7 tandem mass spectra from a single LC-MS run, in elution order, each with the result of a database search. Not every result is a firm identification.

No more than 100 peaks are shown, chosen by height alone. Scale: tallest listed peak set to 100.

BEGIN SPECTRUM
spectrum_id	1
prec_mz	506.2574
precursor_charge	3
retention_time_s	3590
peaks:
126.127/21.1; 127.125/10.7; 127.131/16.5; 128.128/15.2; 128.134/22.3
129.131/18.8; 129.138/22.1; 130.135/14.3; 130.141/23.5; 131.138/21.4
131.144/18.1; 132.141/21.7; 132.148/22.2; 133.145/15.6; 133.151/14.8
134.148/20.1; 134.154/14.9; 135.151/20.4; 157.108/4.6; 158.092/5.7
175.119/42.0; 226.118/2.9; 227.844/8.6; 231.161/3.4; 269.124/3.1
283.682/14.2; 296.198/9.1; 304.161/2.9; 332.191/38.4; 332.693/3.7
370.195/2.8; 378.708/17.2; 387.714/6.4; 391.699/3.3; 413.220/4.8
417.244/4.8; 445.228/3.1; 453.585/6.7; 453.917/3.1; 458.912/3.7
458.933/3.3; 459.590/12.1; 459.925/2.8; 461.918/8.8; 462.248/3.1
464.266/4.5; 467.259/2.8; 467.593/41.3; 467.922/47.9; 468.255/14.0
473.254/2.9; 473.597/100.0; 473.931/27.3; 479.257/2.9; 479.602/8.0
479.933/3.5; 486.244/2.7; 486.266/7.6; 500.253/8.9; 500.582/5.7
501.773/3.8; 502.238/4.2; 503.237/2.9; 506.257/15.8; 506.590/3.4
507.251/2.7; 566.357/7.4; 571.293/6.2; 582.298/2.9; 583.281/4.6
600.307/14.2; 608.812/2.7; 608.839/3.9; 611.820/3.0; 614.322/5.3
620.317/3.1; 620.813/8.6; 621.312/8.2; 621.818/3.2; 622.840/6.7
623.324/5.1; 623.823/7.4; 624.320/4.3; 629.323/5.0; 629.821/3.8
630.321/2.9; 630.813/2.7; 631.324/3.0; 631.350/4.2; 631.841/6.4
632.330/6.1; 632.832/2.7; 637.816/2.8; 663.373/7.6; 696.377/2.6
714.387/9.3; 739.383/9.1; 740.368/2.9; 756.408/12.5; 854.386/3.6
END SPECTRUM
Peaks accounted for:
175.119 y1
304.161 y2
417.244 y3
387.714 y6++
445.228 y7++
231.161 b1++
157.108 y1-H2O
158.092 y1-NH3
486.266 y4-H2O
756.408 y6-H2O
378.708 y6-H2O++
501.773 b6-H3PO4++
622.840 b8-H3PO4++
473.597 prec-H3PO4+++
500.253 prec-H2O+++
506.257 prec+++
126.127 tag reporter
127.125 tag reporter
127.131 tag reporter
128.128 tag reporter
128.134 tag reporter
129.131 tag reporter
129.138 tag reporter
130.135 tag reporter
130.141 tag reporter
131.138 tag reporter
131.144 tag reporter
132.141 tag reporter
132.148 tag reporter
133.145 tag reporter
133.151 tag reporter
134.148 tag reporter
134.154 tag reporter
135.151 tag reporter
473.931 prec-H3PO4+++ isotope
506.590 prec+++ isotope
Rank 1: [TMTpro]-RS[Phospho]N[Deamidated]RNSIER [probable]

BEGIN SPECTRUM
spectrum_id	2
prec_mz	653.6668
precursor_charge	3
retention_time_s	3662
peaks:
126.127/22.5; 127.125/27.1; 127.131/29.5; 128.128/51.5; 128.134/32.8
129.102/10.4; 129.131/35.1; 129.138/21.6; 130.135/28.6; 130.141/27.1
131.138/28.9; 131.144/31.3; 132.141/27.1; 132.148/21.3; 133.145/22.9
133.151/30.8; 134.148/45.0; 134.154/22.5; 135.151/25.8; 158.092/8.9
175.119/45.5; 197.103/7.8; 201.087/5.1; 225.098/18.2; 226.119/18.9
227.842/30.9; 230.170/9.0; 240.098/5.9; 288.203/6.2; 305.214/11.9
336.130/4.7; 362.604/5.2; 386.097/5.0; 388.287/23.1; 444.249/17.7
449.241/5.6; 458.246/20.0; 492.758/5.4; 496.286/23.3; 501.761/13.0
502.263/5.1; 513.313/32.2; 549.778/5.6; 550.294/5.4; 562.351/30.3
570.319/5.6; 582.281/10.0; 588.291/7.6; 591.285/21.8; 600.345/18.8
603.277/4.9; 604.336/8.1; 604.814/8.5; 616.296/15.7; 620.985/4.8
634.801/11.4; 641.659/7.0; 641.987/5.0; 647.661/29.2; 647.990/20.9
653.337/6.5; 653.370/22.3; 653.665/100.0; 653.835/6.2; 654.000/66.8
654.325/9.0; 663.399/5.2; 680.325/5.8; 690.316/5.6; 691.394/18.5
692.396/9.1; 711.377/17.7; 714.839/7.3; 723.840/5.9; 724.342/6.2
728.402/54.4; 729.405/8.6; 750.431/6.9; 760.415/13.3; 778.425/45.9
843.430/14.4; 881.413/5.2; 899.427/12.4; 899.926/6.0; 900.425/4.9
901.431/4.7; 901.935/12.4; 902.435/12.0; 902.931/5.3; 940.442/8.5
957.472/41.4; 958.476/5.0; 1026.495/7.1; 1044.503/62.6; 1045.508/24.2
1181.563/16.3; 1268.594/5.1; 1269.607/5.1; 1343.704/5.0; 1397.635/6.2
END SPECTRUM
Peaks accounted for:
175.119 y1
288.203 y2
513.313 y4
600.345 y5
728.402 y6
843.430 y7
957.472 y8
1044.503 y9
1181.563 y10
591.285 y10++
1268.594 y11
634.801 y11++
1397.635 y12
562.351 b2
691.394 b3
778.425 b4
458.246 b5++
501.761 b6++
616.296 b8++
680.325 b9++
723.840 b10++
158.092 y1-NH3
496.286 y4-NH3
711.377 y6-NH3
940.442 y8-NH3
1026.495 y9-H2O
582.281 y10-H2O++
690.316 y12-H2O++
760.415 b4-H2O
449.241 b5-H2O++
492.758 b6-H2O++
549.778 b7-H2O++
714.839 b10-H2O++
663.399 a3
750.431 a4
647.661 prec-H2O+++
653.665 prec+++
197.103 internal SH-CO
225.098 internal SH
226.119 internal PQ
305.214 tag ion
126.127 tag reporter
127.125 tag reporter
127.131 tag reporter
128.128 tag reporter
128.134 tag reporter
129.131 tag reporter
129.138 tag reporter
130.135 tag reporter
130.141 tag reporter
131.138 tag reporter
131.144 tag reporter
132.141 tag reporter
132.148 tag reporter
133.145 tag reporter
133.151 tag reporter
134.148 tag reporter
134.154 tag reporter
135.151 tag reporter
502.263 b6++ isotope
647.990 prec-H2O+++ isotope
654.000 prec+++ isotope
692.396 b3 isotope
724.342 b10++ isotope
729.405 y6 isotope
958.476 y8 isotope
1045.508 y9 isotope
1269.607 y11 isotope
Rank 1: [TMTpro]-KEESHSNDQSPQIR [probable]; else K[TMTpro]EESHSNDQSPQIR [unlikely]

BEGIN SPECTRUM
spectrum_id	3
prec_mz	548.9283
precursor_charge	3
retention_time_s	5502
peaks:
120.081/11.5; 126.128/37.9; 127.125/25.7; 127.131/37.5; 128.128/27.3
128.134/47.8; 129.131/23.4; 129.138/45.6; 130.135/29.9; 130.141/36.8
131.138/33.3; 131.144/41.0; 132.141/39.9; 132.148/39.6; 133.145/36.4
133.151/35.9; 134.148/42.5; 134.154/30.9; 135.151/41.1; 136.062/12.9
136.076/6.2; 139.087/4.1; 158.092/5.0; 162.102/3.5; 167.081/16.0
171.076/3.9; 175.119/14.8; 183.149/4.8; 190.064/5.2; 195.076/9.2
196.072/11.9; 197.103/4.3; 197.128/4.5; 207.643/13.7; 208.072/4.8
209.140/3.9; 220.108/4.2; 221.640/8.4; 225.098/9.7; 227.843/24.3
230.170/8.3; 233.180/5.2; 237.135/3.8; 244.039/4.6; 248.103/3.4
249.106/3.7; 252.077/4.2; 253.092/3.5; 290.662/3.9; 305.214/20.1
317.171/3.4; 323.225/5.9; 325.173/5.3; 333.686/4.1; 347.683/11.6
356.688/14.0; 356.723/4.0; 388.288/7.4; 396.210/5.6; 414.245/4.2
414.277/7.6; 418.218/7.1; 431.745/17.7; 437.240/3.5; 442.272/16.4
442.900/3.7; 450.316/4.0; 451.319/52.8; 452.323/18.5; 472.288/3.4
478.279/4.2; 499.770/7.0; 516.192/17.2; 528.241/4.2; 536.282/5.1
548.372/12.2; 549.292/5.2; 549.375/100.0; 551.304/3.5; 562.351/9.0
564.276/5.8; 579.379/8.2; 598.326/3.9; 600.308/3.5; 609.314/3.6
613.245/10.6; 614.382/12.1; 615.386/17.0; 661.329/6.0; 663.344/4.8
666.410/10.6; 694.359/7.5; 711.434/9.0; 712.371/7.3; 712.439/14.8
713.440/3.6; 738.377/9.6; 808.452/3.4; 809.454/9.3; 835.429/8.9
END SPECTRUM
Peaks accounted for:
528.241 y5
738.377 y7
835.429 y8
418.218 y8++
442.272 b1
221.640 b1++
598.326 b3-H3PO4
712.371 b4-H3PO4
356.688 b4-H3PO4++
414.277 a1
305.214 tag ion
126.128 tag reporter
127.125 tag reporter
127.131 tag reporter
128.128 tag reporter
128.134 tag reporter
129.131 tag reporter
129.138 tag reporter
130.135 tag reporter
130.141 tag reporter
131.138 tag reporter
131.144 tag reporter
132.141 tag reporter
132.148 tag reporter
133.145 tag reporter
133.151 tag reporter
134.148 tag reporter
134.154 tag reporter
135.151 tag reporter
Rank 1: [TMTpro]-HSS[Phospho]NPPLESHVG [likely]

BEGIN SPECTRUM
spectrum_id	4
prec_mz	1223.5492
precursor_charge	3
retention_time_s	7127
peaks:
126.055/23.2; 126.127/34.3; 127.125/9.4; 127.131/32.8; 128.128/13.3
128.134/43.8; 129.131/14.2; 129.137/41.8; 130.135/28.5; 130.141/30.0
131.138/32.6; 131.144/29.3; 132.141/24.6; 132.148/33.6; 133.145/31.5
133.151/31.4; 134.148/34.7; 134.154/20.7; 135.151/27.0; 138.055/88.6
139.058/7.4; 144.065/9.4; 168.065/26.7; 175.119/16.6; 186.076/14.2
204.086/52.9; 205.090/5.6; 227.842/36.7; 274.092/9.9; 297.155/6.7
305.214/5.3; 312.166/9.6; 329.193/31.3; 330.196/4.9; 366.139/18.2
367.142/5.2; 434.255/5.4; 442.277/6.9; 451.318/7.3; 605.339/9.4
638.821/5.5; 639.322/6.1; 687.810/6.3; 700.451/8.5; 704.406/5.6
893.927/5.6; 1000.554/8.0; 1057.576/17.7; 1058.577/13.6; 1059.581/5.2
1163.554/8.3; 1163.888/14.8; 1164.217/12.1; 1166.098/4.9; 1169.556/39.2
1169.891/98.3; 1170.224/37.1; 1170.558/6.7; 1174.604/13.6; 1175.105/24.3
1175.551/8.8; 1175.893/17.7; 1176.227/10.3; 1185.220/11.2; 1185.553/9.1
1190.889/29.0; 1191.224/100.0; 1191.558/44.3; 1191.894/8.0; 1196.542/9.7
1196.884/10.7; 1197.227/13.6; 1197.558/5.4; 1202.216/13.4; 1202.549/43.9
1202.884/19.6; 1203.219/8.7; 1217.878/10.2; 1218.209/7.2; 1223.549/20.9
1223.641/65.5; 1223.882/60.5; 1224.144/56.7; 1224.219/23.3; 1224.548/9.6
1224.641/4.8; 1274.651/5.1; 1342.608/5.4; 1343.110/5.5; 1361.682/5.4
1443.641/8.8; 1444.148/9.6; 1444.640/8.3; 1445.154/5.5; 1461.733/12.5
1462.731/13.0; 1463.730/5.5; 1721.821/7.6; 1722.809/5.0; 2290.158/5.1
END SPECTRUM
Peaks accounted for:
175.119 y1
329.193 y3
442.277 y4
605.339 y5
704.406 y6
1000.554 y9
1057.576 y10
1461.733 y14
687.810 b8++
312.166 y3-NH3
700.451 b3-H3PO4
638.821 b8-H3PO4++
305.214 tag ion
126.127 tag reporter
127.125 tag reporter
127.131 tag reporter
128.128 tag reporter
128.134 tag reporter
129.131 tag reporter
129.137 tag reporter
130.135 tag reporter
130.141 tag reporter
131.138 tag reporter
131.144 tag reporter
132.141 tag reporter
132.148 tag reporter
133.145 tag reporter
133.151 tag reporter
134.148 tag reporter
134.154 tag reporter
135.151 tag reporter
330.196 y3 isotope
639.322 b8-H3PO4++ isotope
1058.577 y10 isotope
1059.581 y10 2nd isotope
1462.731 y14 isotope
1463.730 y14 2nd isotope
Rank 1: [TMTpro]-RRT[Phospho]C[Carbamidomethyl]ETGEPM[Oxidation]EAESGDTSSEGPAQVYLPGR via the M+1 peak [probable]; else [TMTpro]-RRTC[Carbamidomethyl]ET[Phospho]GEPM[Oxidation]EAESGDTSSEGPAQVYLPGR via the M+1 peak [unlikely]

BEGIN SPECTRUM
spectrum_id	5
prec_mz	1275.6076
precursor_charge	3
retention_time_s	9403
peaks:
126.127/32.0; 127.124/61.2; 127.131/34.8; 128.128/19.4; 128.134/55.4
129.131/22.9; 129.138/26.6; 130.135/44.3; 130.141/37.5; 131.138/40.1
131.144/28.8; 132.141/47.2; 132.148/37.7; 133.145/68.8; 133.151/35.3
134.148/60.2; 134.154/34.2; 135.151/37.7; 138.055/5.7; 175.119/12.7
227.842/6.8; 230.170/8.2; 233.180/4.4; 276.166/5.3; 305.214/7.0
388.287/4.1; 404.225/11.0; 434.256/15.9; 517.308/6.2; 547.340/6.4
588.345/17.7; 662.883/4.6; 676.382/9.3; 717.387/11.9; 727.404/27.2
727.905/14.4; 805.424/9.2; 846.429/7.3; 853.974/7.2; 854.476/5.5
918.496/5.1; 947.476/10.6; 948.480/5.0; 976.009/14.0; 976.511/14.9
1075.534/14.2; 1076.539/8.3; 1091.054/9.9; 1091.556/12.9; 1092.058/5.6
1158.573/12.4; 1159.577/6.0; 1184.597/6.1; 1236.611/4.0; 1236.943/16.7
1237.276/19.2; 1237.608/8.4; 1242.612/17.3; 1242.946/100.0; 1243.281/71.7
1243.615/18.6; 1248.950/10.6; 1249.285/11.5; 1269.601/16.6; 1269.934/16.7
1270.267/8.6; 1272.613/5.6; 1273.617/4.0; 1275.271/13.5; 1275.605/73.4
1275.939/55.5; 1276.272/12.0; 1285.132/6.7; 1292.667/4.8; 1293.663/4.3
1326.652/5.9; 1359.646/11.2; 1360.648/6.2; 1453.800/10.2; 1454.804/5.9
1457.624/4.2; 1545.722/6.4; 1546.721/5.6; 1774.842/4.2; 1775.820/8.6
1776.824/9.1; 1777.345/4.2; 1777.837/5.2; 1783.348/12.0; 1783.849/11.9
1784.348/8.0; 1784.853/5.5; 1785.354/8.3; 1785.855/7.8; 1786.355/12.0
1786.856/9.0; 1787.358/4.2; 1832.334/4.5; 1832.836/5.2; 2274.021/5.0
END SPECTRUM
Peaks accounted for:
175.119 y1
276.166 y2
404.225 y3
517.308 y4
588.345 y5
717.387 y6
846.429 y7
947.476 y8
1075.534 y9
1457.624 y12
434.256 b1
547.340 b2
676.382 b3
805.424 b4
662.883 b6++
1453.800 b7
727.404 b7++
853.974 b10++
918.496 b11++
976.009 b12++
1091.054 b14++
1158.573 y10-H3PO4
1272.613 y11-H3PO4
1359.646 y12-H3PO4
1545.722 y13-H3PO4
1775.820 y15-H3PO4
1242.612 prec-H3PO4+++
1269.601 prec-NH3+++
1275.271 prec+++
305.214 tag ion
126.127 tag reporter
127.124 tag reporter
127.131 tag reporter
128.128 tag reporter
128.134 tag reporter
129.131 tag reporter
129.138 tag reporter
130.135 tag reporter
130.141 tag reporter
131.138 tag reporter
131.144 tag reporter
132.141 tag reporter
132.148 tag reporter
133.145 tag reporter
133.151 tag reporter
134.148 tag reporter
134.154 tag reporter
135.151 tag reporter
727.905 b7++ isotope
854.476 b10++ isotope
948.480 y8 isotope
976.511 b12++ isotope
1076.539 y9 isotope
1091.556 b14++ isotope
1092.058 b14++ 2nd isotope
1159.577 y10-H3PO4 isotope
1242.946 prec-H3PO4+++ isotope
1243.281 prec-H3PO4+++ 2nd isotope
1243.615 prec-H3PO4+++ 3rd isotope
1269.934 prec-NH3+++ isotope
1270.267 prec-NH3+++ 2nd isotope
1273.617 y11-H3PO4 isotope
1275.605 prec+++ isotope
1275.939 prec+++ 2nd isotope
1276.272 prec+++ 3rd isotope
1360.648 y12-H3PO4 isotope
1454.804 b7 isotope
1546.721 y13-H3PO4 isotope
1776.824 y15-H3PO4 isotope
1777.837 y15-H3PO4 2nd isotope
Rank 1: [TMTpro]-EIEESK[TMTpro]EPGVEDTEWSNT[Phospho]QTEEAIQTR via the M+1 peak [confident]

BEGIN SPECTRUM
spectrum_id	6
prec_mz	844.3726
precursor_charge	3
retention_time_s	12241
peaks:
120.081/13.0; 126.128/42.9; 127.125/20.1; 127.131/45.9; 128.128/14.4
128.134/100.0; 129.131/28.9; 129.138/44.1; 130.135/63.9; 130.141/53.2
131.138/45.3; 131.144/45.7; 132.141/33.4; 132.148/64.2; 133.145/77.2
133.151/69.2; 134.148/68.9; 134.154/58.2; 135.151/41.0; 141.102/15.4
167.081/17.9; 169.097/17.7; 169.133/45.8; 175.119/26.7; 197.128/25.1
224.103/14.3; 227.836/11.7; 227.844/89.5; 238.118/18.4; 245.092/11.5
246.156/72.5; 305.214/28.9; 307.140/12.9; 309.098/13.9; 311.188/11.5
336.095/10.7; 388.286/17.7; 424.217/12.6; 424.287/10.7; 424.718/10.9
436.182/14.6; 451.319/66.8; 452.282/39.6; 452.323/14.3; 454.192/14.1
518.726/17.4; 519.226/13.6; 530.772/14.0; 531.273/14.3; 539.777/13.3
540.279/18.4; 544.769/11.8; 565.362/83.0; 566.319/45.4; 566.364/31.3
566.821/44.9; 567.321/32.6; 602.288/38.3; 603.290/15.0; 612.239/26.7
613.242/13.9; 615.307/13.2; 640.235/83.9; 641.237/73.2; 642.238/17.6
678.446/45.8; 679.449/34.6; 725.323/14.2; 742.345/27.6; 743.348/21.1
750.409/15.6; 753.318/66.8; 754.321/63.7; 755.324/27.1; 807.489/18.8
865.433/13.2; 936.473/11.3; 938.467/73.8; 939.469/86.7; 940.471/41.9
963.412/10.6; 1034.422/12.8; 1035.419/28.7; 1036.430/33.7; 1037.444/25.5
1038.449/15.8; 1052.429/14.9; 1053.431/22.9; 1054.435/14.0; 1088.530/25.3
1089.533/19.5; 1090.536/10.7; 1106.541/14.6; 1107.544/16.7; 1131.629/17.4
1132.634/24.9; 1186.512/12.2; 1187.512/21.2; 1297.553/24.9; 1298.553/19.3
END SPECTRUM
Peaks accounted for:
451.319 y1
565.362 y2
678.446 y3
807.489 y4
615.307 y8++
452.282 b1
963.412 b5
1131.629 y8-H3PO4
566.319 y8-H3PO4++
750.409 b4-H3PO4
865.433 b5-H3PO4
936.473 b6-H3PO4
424.287 a1
336.095 internal PAS[Phospho]
120.081 imm F
305.214 tag ion
126.128 tag reporter
127.125 tag reporter
127.131 tag reporter
128.128 tag reporter
128.134 tag reporter
129.131 tag reporter
129.138 tag reporter
130.135 tag reporter
130.141 tag reporter
131.138 tag reporter
131.144 tag reporter
132.141 tag reporter
132.148 tag reporter
133.145 tag reporter
133.151 tag reporter
134.148 tag reporter
134.154 tag reporter
135.151 tag reporter
452.323 y1 isotope
566.364 y2 isotope
566.821 y8-H3PO4++ isotope
567.321 y8-H3PO4++ 2nd isotope
679.449 y3 isotope
Rank 1: [TMTpro]-FTS[Phospho]QDAST[Phospho]PAS[Phospho]SELNK[TMTpro] [possible]; else [TMTpro]-FTS[Phospho]QDAS[Phospho]TPAS[Phospho]SELNK[TMTpro] [possible]

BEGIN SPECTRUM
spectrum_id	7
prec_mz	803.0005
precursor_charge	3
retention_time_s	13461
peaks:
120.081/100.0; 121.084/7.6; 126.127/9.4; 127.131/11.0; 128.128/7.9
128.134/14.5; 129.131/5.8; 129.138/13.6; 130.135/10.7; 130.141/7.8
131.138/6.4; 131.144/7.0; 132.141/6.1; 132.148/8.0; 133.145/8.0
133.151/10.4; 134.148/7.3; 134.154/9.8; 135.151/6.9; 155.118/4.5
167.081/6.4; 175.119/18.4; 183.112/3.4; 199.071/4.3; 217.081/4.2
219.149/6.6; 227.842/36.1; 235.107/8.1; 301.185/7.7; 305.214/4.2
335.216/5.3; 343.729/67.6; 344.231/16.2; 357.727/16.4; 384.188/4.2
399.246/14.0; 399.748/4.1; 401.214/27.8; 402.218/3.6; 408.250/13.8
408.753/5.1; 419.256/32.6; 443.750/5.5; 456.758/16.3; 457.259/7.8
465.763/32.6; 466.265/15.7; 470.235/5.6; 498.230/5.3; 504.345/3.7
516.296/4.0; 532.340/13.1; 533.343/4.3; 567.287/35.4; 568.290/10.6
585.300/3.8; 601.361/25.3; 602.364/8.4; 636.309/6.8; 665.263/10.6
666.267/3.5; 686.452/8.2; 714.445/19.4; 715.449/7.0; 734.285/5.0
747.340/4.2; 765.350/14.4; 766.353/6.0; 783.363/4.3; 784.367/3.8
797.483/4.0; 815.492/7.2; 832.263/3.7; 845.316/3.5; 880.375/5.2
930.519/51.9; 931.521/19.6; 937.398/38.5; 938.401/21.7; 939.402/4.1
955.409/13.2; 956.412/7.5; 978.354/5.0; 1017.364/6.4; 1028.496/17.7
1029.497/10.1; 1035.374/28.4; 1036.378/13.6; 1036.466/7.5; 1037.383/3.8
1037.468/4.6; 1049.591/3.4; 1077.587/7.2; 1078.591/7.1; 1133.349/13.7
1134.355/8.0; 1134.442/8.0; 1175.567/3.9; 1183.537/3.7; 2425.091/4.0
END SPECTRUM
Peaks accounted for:
175.119 y1
401.214 y3
665.263 y5
832.263 y6
1133.349 y9
419.256 b1
532.340 b2
1028.496 b6
1175.567 b7
384.188 y3-NH3
470.235 y4-H3PO4
567.287 y5-H3PO4
734.285 y6-H3PO4
978.354 y8-H3PO4
1035.374 y9-H3PO4
1134.442 y10-H3PO4
601.361 b3-H3PO4
714.445 b4-H3PO4
815.492 b5-H3PO4
930.519 b6-H3PO4
1077.587 b7-H3PO4
504.345 a2
199.071 internal TD-H2O
217.081 internal TD
120.081 imm F
305.214 tag ion
126.127 tag reporter
127.131 tag reporter
128.128 tag reporter
128.134 tag reporter
129.131 tag reporter
129.138 tag reporter
130.135 tag reporter
130.141 tag reporter
131.138 tag reporter
131.144 tag reporter
132.141 tag reporter
132.148 tag reporter
133.145 tag reporter
133.151 tag reporter
134.148 tag reporter
134.154 tag reporter
135.151 tag reporter
121.084 imm F isotope
402.218 y3 isotope
533.343 b2 isotope
568.290 y5-H3PO4 isotope
602.364 b3-H3PO4 isotope
666.267 y5 isotope
715.449 b4-H3PO4 isotope
931.521 b6-H3PO4 isotope
1029.497 b6 isotope
1036.378 y9-H3PO4 isotope
1037.383 y9-H3PO4 2nd isotope
1078.591 b7-H3PO4 isotope
1134.355 y9 isotope
Rank 1: [TMTpro]-NLS[Phospho]LTDFVGDES[Phospho]PS[Phospho]PER [confident]

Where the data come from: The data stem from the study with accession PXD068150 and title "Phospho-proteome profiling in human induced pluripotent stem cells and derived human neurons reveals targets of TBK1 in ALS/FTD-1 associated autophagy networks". Species: Homo sapiens. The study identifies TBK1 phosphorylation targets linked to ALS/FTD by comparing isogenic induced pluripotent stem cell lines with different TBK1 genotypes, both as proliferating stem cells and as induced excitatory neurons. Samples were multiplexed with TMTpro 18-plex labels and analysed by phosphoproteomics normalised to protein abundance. Proteolysis was carried out with trypsin. Dissociation method: HCD.